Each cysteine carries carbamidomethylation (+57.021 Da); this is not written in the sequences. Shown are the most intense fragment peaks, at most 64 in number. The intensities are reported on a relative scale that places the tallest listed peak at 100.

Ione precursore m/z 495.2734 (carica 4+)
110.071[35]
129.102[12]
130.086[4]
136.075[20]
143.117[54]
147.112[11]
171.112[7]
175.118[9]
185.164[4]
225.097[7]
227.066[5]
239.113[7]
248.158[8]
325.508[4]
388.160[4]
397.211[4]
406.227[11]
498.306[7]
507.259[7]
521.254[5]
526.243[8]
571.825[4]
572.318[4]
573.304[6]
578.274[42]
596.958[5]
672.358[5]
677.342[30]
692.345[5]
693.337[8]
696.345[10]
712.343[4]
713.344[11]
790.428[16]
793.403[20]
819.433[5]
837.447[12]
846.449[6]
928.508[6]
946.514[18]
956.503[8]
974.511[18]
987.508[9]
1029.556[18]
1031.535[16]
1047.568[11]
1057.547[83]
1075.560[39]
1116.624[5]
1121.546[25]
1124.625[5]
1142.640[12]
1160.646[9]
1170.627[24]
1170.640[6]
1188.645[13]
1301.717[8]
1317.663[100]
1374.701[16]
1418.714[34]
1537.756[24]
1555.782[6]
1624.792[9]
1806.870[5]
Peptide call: RVLEHTTHTLLVGDSATK [confident]
Modifications: none | Calculated mass: 1977.0643 Da | Precursor error: +0.1 ppm | Explained intensity: 44% | Bond coverage: 12 of 17 | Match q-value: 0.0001 | Protein: N(4)-(beta-N-acetylglucosaminyl)-L-asparaginase (Aga, Q64191) | Protein positions: 117-134 | Measured neutral mass: 1977.064 Da
Ions assigned: 110.071 -> Imm-H, 129.102 -> y1-H2O, 130.086 -> y1-NH3, 147.112 -> y1, 248.158 -> y2, 325.508 -> b8+++, 406.227 -> y4, 498.306 -> b4, 521.254 -> y5, 578.274 -> y6, 672.358 -> y13++, 677.342 -> y7, 790.428 -> y8, 837.447 -> b7, 946.514 -> a8, 956.503 -> b8-H2O, 974.511 -> b8, 1047.568 -> a9, 1057.547 -> b9-H2O, 1075.560 -> b9, 1160.646 -> a10, 1170.640 -> b10-H2O, 1188.645 -> b10, 1301.717 -> b11

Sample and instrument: Taxonomy: Mus musculus. Experimental condition: extract: FFPE tissue, SDS lysis, FASP trypsin digestion. Digestion was done with trypsin. Which instrument? Orbitrap Exploris 480.